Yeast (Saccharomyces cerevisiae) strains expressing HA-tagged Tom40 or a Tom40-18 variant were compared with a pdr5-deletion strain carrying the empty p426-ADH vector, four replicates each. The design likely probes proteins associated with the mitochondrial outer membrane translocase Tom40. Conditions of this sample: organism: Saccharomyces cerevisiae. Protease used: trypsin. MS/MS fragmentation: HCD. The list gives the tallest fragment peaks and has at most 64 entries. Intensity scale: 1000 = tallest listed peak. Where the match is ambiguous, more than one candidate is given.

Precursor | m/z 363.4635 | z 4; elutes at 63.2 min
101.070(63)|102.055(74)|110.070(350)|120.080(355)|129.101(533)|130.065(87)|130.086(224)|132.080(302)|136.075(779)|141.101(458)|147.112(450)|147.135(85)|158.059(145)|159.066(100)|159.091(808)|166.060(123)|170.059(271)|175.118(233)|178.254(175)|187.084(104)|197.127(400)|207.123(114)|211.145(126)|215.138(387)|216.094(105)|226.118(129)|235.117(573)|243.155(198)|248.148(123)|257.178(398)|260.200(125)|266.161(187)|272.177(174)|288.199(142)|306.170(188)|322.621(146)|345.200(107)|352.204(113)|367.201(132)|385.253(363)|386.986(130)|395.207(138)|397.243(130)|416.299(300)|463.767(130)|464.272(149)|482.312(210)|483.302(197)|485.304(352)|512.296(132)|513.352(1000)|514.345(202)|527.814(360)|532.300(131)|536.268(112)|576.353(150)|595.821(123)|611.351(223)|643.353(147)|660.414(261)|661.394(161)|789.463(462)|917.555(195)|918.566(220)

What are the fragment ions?
147.11: y1 +K | 416.30: y3 +LR | 513.35: y4 +P | 257.18: y4²⁺ | 660.41: y5 +F | 789.46: y6 +E | 917.56: y7 +K | 527.81: y8²⁺ +H | 352.20: y8³⁺ | 129.10: y1-H2O | 130.09: y1-NH3 | 272.18: a2 | 102.06: imm(E) | 110.07: imm(H) | 120.08: imm(F) | 159.09: imm(W) | 918.57: y7 iso1

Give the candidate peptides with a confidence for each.
IWPHKEFPLRK (prob. 0.99)

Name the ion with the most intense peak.
Peak m/z 513.352 -> y4: the last 4 residues (PLRK), charge 1+.

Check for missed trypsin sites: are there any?
Missed cleavages: 2; C-terminal to K5 and R10.